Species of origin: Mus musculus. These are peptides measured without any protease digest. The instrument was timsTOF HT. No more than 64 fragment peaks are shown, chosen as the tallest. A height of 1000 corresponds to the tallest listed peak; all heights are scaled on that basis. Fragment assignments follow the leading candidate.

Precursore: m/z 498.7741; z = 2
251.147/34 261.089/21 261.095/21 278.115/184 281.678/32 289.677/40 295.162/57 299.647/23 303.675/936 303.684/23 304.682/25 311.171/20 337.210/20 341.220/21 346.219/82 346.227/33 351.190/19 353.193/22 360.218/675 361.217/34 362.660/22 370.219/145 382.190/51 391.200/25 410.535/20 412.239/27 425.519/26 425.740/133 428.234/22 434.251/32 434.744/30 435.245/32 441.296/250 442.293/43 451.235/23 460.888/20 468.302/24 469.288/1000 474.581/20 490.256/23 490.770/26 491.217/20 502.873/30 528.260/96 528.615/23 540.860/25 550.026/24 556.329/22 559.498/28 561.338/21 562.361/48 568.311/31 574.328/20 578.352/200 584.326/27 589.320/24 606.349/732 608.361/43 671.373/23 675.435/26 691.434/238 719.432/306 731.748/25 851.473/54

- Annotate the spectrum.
  278.115 → y2 +MQ
391.200 → y3 +L
528.260 → y4 +H
370.219 → b4
469.288 → b5 +V
606.349 → b6 +H
303.675 → b6(2+)
719.432 → b7 +L
360.218 → b7(2+)
425.740 → b8(2+) +M
261.089 → y2-NH3
353.193 → b4-NH3
589.320 → b6-NH3
295.162 → b6-NH3(2+)
441.296 → a5
578.352 → a6
691.434 → a7
490.256 → precursor-NH3(2+)
382.190 → int. HLM

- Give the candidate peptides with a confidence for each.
  * RAAAVHLMQ: 99%

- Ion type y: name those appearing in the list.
  y2, y3 and y4.